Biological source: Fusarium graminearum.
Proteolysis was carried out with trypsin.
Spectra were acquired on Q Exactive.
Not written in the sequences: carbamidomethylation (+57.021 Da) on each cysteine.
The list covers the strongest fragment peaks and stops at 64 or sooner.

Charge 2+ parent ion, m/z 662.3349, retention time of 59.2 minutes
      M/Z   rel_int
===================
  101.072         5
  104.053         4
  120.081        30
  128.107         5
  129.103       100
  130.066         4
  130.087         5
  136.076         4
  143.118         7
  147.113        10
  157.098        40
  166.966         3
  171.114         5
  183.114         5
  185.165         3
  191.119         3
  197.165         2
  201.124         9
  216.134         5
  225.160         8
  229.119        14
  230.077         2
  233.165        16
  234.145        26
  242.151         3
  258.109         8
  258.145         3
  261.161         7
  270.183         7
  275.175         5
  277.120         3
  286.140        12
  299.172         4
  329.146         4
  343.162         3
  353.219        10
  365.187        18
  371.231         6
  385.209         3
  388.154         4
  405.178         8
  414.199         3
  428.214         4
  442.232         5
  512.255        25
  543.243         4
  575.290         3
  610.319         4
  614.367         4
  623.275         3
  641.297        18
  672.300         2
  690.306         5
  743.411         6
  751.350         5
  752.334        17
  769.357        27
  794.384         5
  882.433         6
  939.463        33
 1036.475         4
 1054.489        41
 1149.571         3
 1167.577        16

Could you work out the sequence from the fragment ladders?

The precursor's neutral mass is 1322.655 Da, given m/z 662.3349 and charge 2+.

The y series goes from the C-terminus, and its starting value is water plus a proton (19.018):
y1 147.113: +128.095 = K
y2 234.145: +87.032 = S
y3 365.187: +131.042 = M
y4 512.255: +147.068 = F
y5 641.297: +129.042 = E
y6 769.357: +128.060 = Q
y7 882.433: +113.076 = L/I
y8 939.463: +57.030 = G
y9 1054.489: +115.026 = D
y10 1167.577: +113.088 = L/I
Interval from the last y ion to the full peptide (MH+): 156.09 = tentatively R, or G + V, order unknown

b-ion series, N-terminus onward, starting at 1.007 (a proton):
b? 157.098: +156.091 = tentatively R, or G + V, order unknown
b? 270.183: +113.085 = L/I
b? 385.209: +115.026 = D
b? 442.232: +57.023 = G

Together the steps give <gap 156.091>LDGLQEFMSK, with each open stretch written as its mass. Mass does not tell L from I, so L stands for either.

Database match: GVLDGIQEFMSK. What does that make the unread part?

156.091: GV, 156.090 by calculation
Its calculated mass is 1322.654 Da, and the precursor gives 1322.655.

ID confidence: 0.99
Fragment matches:
| m/z | ion |
|---|---|
| 101.07 | imm Q |
| 104.05 | imm M |
| 120.08 | imm F |
| 129.10 | a2 |
| 130.09 | y1-17 |
| 143.12 | internal GI-28 |
| 147.11 | y1 |
| 157.10 | b2 |
| 171.11 | internal GI |
| 201.12 | internal LD-28 |
| 216.13 | y2-18 |
| 229.12 | internal LD |
| 234.15 | y2 |
| 242.15 | internal IQ |
| 258.11 | internal QE |
| 270.18 | b3 |
| 277.12 | internal EF |
| 286.14 | internal LDG |
| 299.17 | internal GIQ |
| 365.19 | y3 |
| 385.21 | b4 |
| 405.18 | internal QEF |
| 414.20 | internal DGIQ |
| 428.21 | internal GIQE |
| 442.23 | b5 |
| 512.26 | y4 |
| 575.29 | y10-18^2 |
| 641.30 | y5 |
| 751.35 | y6-18 |
| 752.33 | y6-17 |
| 769.36 | y6 |
| 882.43 | y7 |
| 939.46 | y8 |
| 1036.48 | y9-18 |
| 1054.49 | y9 |
| 1149.57 | y10-18 |
| 1167.58 | y10 |